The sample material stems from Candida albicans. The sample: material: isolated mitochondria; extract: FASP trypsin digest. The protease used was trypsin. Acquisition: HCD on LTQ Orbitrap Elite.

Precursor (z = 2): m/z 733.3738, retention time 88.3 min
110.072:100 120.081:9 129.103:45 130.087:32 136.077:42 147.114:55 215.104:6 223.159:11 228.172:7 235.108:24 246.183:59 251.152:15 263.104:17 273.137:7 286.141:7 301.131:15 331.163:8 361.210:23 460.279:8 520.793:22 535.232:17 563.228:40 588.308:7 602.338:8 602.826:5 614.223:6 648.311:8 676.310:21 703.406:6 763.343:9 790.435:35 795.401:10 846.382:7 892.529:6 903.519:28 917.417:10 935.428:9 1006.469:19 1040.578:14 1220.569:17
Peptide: DFYHLSTAAVDVK (prob. 99%)
PTMs: none
Chemical formula: C67H100N16O21
Precursor mass error: +5.6 ppm
Explained intensity: 94%
Backbone bonds with an ion: 10 of 12
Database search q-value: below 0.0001
Protein's organism: Candida albicans
Measured neutral mass: 1464.733 Da
Peak labels:
110.072 100 immonium H
120.081 9 immonium F
129.103 45 y1-H2O
130.087 32 y1-NH3
136.077 42 immonium Y
147.114 55 y1
215.104 6 int(VD)
223.159 11 int(HL-CO)
228.172 7 y2-H2O
235.108 24 a2
246.183 59 y2
251.152 15 int(HL)
263.104 17 b2
273.137 7 int(YH-CO)
286.141 7 int(AVD)
301.131 15 int(YH)
331.163 8 int(STAA)
361.210 23 y3
460.279 8 y4
520.793 22 y10++
535.232 17 a4
563.228 40 b4
588.308 7 ?
602.338 8 ?
602.826 5 ?
614.223 6 ?
648.311 8 ?
676.310 21 b5
703.406 6 y7
763.343 9 b6
790.435 35 y8
795.401 10 ?
846.382 7 b7-H2O
892.529 6 ?
903.519 28 y9
917.417 10 b8-H2O
935.428 9 b8
1006.469 19 b9
1040.578 14 y10
1220.569 17 b11